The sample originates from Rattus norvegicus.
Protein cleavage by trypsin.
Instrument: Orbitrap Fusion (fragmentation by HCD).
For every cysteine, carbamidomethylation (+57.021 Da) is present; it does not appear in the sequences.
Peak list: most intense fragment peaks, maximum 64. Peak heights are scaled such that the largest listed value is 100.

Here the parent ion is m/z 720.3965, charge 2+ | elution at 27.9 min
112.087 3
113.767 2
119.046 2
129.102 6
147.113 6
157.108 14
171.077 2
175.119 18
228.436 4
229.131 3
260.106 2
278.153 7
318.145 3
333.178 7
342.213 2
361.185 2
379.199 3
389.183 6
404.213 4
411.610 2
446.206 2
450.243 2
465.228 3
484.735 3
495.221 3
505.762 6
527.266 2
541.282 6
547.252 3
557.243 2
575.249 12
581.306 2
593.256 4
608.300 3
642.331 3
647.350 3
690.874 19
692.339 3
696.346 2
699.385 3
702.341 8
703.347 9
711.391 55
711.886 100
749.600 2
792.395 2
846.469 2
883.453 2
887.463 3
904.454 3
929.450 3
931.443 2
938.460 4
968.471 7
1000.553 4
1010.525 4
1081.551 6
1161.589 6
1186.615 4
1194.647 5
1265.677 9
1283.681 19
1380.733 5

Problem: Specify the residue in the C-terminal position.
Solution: Arginine, symbol R.

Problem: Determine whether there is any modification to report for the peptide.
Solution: Modifications to report: none.

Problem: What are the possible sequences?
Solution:
* RPWLGASNQALAR, probability 0.99

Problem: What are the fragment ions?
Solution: 175.119 (y1), 887.463 (y9), 1000.553 (y10), 1186.615 (y11), 1283.681 (y12), 1010.525 (b9), 505.762 (b9^2+), 1081.551 (b10), 541.282 (b10^2+), 1194.647 (b11), 1265.677 (b12), 157.108 (y1-18), 229.131 (y2-17), 342.213 (y3-17), 711.391 (precursor-18^2+), 711.886 (precursor-17^2+), 112.087 (imm R-17)

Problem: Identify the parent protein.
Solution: Eosinophil peroxidase (Epx, D3ZSY4), residues 158 to 170.